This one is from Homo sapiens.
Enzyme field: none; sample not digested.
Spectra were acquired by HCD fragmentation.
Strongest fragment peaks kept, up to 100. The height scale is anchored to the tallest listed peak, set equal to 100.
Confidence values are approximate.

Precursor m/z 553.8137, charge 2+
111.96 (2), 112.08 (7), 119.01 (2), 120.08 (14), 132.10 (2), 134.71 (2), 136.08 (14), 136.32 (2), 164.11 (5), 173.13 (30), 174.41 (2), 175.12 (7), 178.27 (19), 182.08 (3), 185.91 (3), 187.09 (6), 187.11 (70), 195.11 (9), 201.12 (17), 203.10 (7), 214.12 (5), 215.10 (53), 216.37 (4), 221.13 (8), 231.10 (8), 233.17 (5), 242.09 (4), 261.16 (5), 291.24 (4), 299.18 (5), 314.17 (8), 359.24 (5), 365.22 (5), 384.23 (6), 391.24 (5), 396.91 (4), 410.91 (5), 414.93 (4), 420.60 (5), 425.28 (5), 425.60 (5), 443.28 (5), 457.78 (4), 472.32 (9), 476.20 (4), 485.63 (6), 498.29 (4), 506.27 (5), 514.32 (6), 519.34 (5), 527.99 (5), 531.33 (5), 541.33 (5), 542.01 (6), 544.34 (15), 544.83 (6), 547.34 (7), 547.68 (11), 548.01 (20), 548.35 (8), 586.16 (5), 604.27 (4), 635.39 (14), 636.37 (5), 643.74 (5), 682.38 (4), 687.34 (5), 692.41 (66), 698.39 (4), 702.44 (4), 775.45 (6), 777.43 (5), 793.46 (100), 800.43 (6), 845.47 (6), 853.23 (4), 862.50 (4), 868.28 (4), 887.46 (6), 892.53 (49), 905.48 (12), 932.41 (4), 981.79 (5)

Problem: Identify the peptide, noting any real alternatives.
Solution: DVVTGYLALR [99%]

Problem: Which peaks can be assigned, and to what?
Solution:
  136.08 imm. Y
  173.13 internal VT-CO
  175.12 y1
  187.11 a2
  201.12 internal VT
  215.10 b2
  314.17 b3
  359.24 y3
  472.32 y4
  635.39 y5
  692.41 y6
  775.45 y7-H2O
  793.46 y7
  892.53 y8

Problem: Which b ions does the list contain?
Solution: b2 and b3.

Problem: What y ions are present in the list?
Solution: y1, y3, y4, y5, y6, y7 and y8.

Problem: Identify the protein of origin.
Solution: INO80 complex subunit C (INO80C, Q6PI98), residues 176 to 185.